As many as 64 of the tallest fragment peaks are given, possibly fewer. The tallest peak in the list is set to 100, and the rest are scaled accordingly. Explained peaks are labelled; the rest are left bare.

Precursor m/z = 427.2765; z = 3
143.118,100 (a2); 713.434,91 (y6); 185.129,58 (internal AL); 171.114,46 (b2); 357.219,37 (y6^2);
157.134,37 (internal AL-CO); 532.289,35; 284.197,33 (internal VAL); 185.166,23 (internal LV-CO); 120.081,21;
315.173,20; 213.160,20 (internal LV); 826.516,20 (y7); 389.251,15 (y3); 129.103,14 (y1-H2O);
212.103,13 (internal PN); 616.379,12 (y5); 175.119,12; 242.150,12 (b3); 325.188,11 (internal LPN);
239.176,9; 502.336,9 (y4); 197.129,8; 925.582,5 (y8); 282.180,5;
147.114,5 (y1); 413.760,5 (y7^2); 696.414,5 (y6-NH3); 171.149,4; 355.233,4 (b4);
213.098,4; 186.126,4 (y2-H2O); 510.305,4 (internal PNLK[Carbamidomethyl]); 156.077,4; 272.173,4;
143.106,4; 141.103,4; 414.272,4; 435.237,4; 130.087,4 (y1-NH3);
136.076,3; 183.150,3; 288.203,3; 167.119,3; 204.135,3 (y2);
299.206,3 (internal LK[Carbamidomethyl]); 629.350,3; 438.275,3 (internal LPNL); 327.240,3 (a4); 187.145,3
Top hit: AVALVLPNLK[Carbamidomethyl]GK 90%
Formula: C59H106N16O15 | Calculated monoisotopic mass: 1278.8024 Da | Precursor mass error: +4.1 ppm | Bonds covered: 10 of 11 | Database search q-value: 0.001 | Measured neutral mass: 1278.808 Da

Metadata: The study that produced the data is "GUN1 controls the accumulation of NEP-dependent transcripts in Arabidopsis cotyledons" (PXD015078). Species: Arabidopsis thaliana. Sample details: strain: Col-0; genotype: wild type; material: seedlings (cotyledons); treatment: none (no lincomycin); time: 6 days after sowing; extract: soluble protein fraction. The protease used was trypsin. Data were collected on Q Exactive.